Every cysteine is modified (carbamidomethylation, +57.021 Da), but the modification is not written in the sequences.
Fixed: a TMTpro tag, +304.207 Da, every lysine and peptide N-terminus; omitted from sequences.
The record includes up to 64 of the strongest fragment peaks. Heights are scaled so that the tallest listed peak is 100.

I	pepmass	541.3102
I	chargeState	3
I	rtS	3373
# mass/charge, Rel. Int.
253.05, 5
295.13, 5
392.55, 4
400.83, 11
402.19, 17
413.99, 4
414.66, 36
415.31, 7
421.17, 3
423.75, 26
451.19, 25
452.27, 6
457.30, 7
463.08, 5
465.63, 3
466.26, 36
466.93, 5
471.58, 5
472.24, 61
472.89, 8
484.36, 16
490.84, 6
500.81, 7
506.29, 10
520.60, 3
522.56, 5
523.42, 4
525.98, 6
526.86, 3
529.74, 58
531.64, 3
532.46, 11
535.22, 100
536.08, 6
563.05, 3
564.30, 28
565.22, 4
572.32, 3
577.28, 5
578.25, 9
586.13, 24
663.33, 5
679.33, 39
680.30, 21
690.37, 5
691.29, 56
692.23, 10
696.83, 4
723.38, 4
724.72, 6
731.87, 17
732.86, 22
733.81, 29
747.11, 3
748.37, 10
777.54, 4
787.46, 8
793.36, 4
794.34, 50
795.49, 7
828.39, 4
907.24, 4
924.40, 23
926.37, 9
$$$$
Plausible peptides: {"SWLHN[Deamidated]DLK": "98%"}
Precursor error: -2.0 ppm; Bond coverage: 6 of 7; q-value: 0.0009; Protein's organism: Homo sapiens
Ion assignments: [(451.19, "y1"), (564.30, "y2"), (679.33, "y3"), (794.34, "y4"), (466.26, "y5^2+"), (578.25, "b2"), (691.29, "b3"), (828.39, "b4"), (414.66, "b4^2+"), (472.24, "b5^2+"), (529.74, "b6^2+"), (586.13, "b7^2+"), (926.37, "b5-NH3"), (663.33, "a3"), (535.22, "p-H2O^3+"), (452.27, "y1 isotope"), (565.22, "y2 isotope"), (680.30, "y3 isotope"), (692.23, "b3 isotope"), (795.49, "y4 isotope")]

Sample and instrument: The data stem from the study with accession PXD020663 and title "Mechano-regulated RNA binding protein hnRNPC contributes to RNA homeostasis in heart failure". The sample was sourced from Homo sapiens. Proteins were digested with trypsin. Note that the data were acquired on Orbitrap Fusion Lumos with CID fragmentation. Low-resolution MS/MS; allow 0.5 m/z on fragment masses.